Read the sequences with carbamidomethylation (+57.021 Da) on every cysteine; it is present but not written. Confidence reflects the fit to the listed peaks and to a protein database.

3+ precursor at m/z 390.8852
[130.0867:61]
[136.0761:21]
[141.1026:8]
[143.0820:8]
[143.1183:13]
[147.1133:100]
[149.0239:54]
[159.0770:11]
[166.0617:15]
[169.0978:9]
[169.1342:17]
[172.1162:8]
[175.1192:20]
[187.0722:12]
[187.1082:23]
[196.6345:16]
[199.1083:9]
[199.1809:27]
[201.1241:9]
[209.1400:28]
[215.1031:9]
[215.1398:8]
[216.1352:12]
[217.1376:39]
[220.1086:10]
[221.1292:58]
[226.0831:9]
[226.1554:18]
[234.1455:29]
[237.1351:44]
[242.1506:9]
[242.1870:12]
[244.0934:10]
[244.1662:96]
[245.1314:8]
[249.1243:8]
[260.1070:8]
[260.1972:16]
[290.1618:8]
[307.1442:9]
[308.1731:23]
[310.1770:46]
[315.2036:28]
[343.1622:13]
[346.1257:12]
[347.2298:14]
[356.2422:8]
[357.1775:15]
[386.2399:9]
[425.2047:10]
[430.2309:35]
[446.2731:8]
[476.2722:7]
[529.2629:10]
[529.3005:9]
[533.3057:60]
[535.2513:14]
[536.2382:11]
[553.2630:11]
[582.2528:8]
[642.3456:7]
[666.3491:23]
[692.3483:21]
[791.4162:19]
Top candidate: IKGEVDVDAPK
Probability correct: 99%
Competing matches: none
Calculated mass: 1169.6292 Da
Mass error: +3.9 ppm
Explained intensity: 29%
Bond coverage: 6 of 10
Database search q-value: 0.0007
From protein: AHNAK nucleoprotein (AHNAK, A0A3Q2HJF2)
Neutral mass: 1169.634 Da
Order not fixed by the main ion series: I1-K2, G3-D6
Peaks accounted for:
  147.1133 y1
  244.1662 y2
  130.0867 y1-NH3
  430.2309 y4
  315.2036 y3
  226.1554 y2-H2O
  242.1870 b2
  529.3005 y5
  141.1026 b3-H2O++
  642.3456 b6

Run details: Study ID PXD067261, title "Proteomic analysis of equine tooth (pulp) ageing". This one is from Equus caballus. Recorded for this sample: material: dental pulp of cheek tooth; extract: guanidine hydrochloride extract. Peptides were generated by digestion with trypsin. Instrument | Q Exactive HF.